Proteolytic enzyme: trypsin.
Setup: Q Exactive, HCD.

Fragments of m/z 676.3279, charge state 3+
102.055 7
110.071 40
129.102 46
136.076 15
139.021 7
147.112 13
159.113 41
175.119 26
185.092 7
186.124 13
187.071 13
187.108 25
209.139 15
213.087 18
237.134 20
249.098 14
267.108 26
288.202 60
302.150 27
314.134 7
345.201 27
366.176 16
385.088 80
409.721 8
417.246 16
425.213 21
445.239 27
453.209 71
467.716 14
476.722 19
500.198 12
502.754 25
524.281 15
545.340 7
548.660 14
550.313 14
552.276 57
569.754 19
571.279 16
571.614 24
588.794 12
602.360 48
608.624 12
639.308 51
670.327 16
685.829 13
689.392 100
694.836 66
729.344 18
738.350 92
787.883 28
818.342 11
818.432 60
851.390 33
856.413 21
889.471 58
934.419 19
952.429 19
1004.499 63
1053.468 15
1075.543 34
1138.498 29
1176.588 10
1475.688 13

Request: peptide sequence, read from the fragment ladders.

The 3+ precursor at m/z 676.3279 corresponds to a neutral mass of 2025.962 Da.

y-ion ladder, read starting at the C-terminus, from H2O plus a proton (19.018):
y1 175.119: +156.101 = R
y2 288.202: +113.083 = L/I
y3 417.246: +129.044 = E
y4 545.340: +128.094 = K
y5 602.360: +57.020 = G
y6 689.392: +87.032 = S
y7 818.432: +129.040 = E
y8 889.471: +71.039 = A
y9 1004.499: +115.028 = D
y10 1075.543: +71.044 = A
y11 1176.588: +101.045 = T
y 1475.688: +299.100 = a gap, not read here
Last y -> MH+ (whole peptide): 551.28 = a gap, not read here

From the N-terminus, the b series, with one proton (1.007) as its origin:
b2 187.108: +186.101 = perhaps S + V (order unknown)
b4 453.209: +266.101 = perhaps E + H (order unknown)
b5 552.276: +99.067 = V
b6 639.308: +87.032 = S
b8 851.390: +212.082 = perhaps D + P (order unknown)
b9 952.429: +101.039 = T
b 1138.498: +186.069 = perhaps W, or A + D, or E + G (order unknown)

So far the sequence reads <gap 186.101><gap 266.101>VS<gap 212.082>TADAESGKELR, with masses in place of the unread parts. Leu and Ile weigh the same, so both are written L.

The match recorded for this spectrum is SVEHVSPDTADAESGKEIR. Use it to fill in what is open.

186.101 = SV (calculated 186.100)
266.101 = EH (calculated 266.102)
212.082 = PD (calculated 212.080)
Total: 2025.960 Da calculated, 2025.962 Da from the precursor.

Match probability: 99%
Peaks accounted for: 175.119 [y1]; 288.202 [y2]; 417.246 [y3]; 545.340 [y4]; 602.360 [y5]; 689.392 [y6]; 345.201 [y6^2]; 818.432 [y7]; 409.721 [y7^2]; 889.471 [y8]; 445.239 [y8^2]; 1004.499 [y9]; 502.754 [y9^2]; 1075.543 [y10]; 1176.588 [y11]; 588.794 [y11^2]; 694.836 [y13^2]; 1475.688 [y14]; 738.350 [y14^2]; 787.883 [y15^2]; 856.413 [y16^2]; 571.279 [y16^3]; 187.108 [b2]; 453.209 [b4]; 552.276 [b5]; 639.308 [b6]; 851.390 [b8]; 952.429 [b9]; 476.722 [b9^2]; 1138.498 [b11]; 569.754 [b11^2]; 685.829 [y13-18^2]; 729.344 [y14-18^2]; 934.419 [b9-18]; 467.716 [b9-18^2]; 159.113 [a2]; 425.213 [a4]; 524.281 [a5]; 670.327 [prec-18^3]; 185.092 [int. SP]; 186.124 [int. GK]; 187.071 [int. AD]; 209.139 [int. HV-28]; 213.087 [int. PD]; 237.134 [int. HV]; 249.098 [int. EH-18]; 267.108 [int. EH]; 314.134 [int. PDT]; 366.176 [int. VEH]; 500.198 [int. PDTAD]; 102.055 [immonium E]; 110.071 [immonium H]; 571.614 [y16^3 13C]